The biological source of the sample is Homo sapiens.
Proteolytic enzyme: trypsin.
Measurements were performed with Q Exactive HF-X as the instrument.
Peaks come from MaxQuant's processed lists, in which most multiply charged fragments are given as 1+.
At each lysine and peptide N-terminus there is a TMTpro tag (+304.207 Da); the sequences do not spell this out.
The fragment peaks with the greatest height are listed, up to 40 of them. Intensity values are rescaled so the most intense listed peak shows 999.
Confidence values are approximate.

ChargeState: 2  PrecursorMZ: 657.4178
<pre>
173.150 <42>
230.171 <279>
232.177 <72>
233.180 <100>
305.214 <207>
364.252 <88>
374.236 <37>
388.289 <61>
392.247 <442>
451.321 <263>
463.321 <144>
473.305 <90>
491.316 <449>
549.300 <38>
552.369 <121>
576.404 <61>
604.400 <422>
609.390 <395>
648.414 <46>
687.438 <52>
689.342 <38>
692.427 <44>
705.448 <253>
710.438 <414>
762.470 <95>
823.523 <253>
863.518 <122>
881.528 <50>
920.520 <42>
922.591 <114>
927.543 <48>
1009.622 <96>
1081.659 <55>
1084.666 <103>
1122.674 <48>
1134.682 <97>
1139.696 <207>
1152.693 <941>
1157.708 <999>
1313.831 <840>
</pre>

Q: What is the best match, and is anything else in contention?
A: SVLTGTK, 0.99

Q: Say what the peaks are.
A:
cleaved tag 305.21
a_1 364.25
b_1 392.25
y_1 451.32
a_2 463.32
b_2-H2O 473.31
b_2 491.32
y_2 552.37
a_3 576.40
b_3 604.40
y_3 609.39
precursor-H2O++ 648.41
b_4-H2O 687.44
y_4-H2O 692.43
b_4 705.45
y_4 710.44
b_5 762.47
y_5 823.52
b_6 863.52
y_6 922.59
precursor 1313.83